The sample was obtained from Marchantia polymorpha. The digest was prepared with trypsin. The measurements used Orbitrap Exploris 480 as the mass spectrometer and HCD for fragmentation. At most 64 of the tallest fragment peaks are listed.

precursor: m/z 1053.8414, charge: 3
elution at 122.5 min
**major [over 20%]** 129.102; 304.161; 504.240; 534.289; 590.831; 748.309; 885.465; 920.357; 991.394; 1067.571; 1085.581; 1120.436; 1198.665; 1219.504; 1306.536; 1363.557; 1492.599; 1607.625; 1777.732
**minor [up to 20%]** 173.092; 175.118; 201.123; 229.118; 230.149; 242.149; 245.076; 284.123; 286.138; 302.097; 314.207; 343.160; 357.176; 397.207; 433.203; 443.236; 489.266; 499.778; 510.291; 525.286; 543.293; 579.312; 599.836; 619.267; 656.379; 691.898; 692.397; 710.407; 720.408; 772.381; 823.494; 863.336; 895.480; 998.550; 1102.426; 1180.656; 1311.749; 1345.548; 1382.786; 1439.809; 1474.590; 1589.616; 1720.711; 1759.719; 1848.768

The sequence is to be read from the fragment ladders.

The precursor at m/z 1053.8414 with charge 3+ has a neutral mass of 3158.502 Da.

y series, C-terminal residue first, counted from water plus a proton (19.018):
y1 175.118: +156.100 = R
y2 304.161: +129.043 = E
y3 433.203: +129.042 = E
y4 504.240: +71.037 = A
y5 619.267: +115.027 = D
y6 748.309: +129.042 = E
y7 863.336: +115.027 = D
y8 920.357: +57.021 = G
y9 991.394: +71.037 = A
y10 1120.436: +129.042 = E
y11 1219.504: +99.068 = V
y12 1306.536: +87.032 = S
y13 1363.557: +57.021 = G
y14 1492.599: +129.042 = E
y15 1607.625: +115.026 = D
y16 1720.711: +113.086 = L/I
y17 1777.732: +57.021 = G
y18 1848.768: +71.036 = A
Delta (MH+ - last y): 1310.74 = an unassigned stretch

b series read N-terminus first; origin at a proton (1.007):
b2 173.092: +172.085 = possibly A + T
b? 489.266: +316.174 = an unassigned stretch
b? 772.381: +283.115 = possibly P + W
b? 885.465: +113.084 = L/I
b? 998.550: +113.085 = L/I
b? 1085.581: +87.031 = S
b? 1198.665: +113.084 = L/I
b? 1311.749: +113.084 = L/I
b? 1382.786: +71.037 = A
b? 1439.809: +57.023 = G

Partial sequence: [172.085][316.174][283.115]LLSLLAGLDEGSVEAGDEDAEER. Read L as L or I.

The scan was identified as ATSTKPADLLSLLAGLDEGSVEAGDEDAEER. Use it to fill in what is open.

172.085: AT, 172.085 by calculation
316.174: STK, 316.175 by calculation
283.115: PAD, 283.117 by calculation
Calculated mass 3158.510 Da; observed 3158.502 Da.

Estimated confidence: 99%
Ions assigned: b2 173.092, y1 175.118, int(LS) 201.123, int(DL) 229.118, int(TK) 230.149, int(LAG) 242.149, int(DE) 245.076, int(PAD) 284.123, int(GLD) 286.138, int(DEG) 302.097, y2 304.161, int(LLS) 314.207, b4-18 343.160, int(AGLD) 357.176, int(PADL) 397.207, y3 433.203, b9(2+) 443.236, b5 489.266, b10(2+) 499.778, y4 504.240, int(PADLL) 510.291, b11-18(2+) 534.289, b11(2+) 543.293, b12-18(2+) 590.831, b12(2+) 599.836, y5 619.267, b13(2+) 656.379, b14(2+) 691.898, b14(2+) M+1 692.397, b15(2+) 720.408, y6 748.309, b8 772.381, y7 863.336, b9 885.465, y8 920.357, y9 991.394, b10 998.550, b11-18 1067.571, b11 1085.581, y10-18 1102.426, y10 1120.436, b12-18 1180.656, b12 1198.665, y11 1219.504, y12 1306.536, b13 1311.749, y13-18 1345.548, y13 1363.557, b14 1382.786, b15 1439.809, y14-18 1474.590, y14 1492.599, y15-18 1589.616, y15 1607.625, y16 1720.711, y17-18 1759.719, y17 1777.732, y18 1848.768